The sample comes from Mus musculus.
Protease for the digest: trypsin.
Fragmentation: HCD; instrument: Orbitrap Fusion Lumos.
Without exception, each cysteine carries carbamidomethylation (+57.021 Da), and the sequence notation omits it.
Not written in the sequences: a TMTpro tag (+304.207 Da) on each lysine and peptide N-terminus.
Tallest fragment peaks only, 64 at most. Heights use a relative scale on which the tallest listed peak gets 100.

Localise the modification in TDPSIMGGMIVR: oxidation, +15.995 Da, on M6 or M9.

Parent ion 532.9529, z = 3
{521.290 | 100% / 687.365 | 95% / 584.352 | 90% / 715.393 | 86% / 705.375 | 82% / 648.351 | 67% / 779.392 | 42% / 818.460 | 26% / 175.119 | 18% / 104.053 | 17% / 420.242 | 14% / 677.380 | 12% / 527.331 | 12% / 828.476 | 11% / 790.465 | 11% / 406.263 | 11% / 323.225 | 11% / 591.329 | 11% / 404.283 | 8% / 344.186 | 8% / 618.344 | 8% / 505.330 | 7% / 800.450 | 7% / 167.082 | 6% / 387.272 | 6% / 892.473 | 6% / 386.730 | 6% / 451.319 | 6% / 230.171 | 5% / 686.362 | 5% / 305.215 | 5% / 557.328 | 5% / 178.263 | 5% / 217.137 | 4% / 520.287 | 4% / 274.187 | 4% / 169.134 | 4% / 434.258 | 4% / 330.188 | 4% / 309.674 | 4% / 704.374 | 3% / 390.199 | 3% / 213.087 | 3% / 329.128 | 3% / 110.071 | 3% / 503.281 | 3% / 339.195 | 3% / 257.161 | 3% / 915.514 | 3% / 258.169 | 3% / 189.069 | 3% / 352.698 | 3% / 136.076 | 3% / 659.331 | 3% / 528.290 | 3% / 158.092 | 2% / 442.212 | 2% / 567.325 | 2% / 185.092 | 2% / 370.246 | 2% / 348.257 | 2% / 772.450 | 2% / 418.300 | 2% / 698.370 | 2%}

A fit to y5 at 591.329 and y6 at 648.351 is obtained with M9 and not with M6. The location is M9: TDPSIMGGM[Oxidation]IVR.

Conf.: confident
Peak assignments: 521.290: b2, 687.365: b4-H2O, 584.352: y6-CH4SO, 715.393: y7-CH4SO, 705.375: b4, 648.351: y6, 779.392: y7, 818.460: b5, 175.119: y1, 104.053: M immonium, 677.380: a4, 527.331: y5-CH4SO, 828.476: y8-CH4SO, 790.465: a5, 406.263: b1, 591.329: y5, 618.344: b3, 800.450: b5-H2O, 167.082: int. PS-H2O, 387.272: y3, 892.473: y8, 305.215: whole tag, 274.187: y2, 390.199: y7++, 213.087: int. DP, 503.281: b2-H2O, 257.161: y2-NH3, 915.514: y9-CH4SO, 189.069: int. MG, 158.092: y1-NH3, 185.092: int. PS, 370.246: y3-NH3